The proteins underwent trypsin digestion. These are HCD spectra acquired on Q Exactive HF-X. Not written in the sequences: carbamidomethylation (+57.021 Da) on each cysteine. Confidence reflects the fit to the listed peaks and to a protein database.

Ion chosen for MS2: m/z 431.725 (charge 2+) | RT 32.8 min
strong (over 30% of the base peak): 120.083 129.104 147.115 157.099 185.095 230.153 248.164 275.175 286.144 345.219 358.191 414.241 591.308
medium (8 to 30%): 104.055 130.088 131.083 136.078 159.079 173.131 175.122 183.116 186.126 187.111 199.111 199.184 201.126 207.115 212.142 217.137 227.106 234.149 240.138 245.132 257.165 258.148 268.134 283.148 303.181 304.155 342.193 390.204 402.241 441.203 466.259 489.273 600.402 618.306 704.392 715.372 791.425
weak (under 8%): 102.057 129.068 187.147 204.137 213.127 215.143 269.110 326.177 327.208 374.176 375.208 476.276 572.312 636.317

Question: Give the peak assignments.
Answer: 102.057: imm E, 120.083: imm F, 129.104: y1-H2O, 130.088: y1-NH3, 147.115: y1, 217.137: a2, 245.132: b2, 257.165: y2-H2O, 258.148: y2-NH3, 275.175: y2, 326.177: internal PEV, 358.191: y6++, 374.176: b3, 390.204: y3, 441.203: internal PEVN[+0.9840], 489.273: y4, 715.372: y6

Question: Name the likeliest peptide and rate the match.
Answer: {"FPEVN[+0.9840]QK": "99%"}

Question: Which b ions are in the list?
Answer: b2 and b3.

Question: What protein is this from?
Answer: Aldo/keto reductase (MX635_03140, A0AAW8R6K4, Carnobacterium divergens), residues 232 to 238; the same sequence is also encoded elsewhere (other genes: 1).

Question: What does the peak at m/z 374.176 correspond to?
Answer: Peak m/z 374.176 -> b3: the first 3 residues (FPE), charge 1+.

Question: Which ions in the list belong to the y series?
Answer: y1, y2, y3, y4 and y6.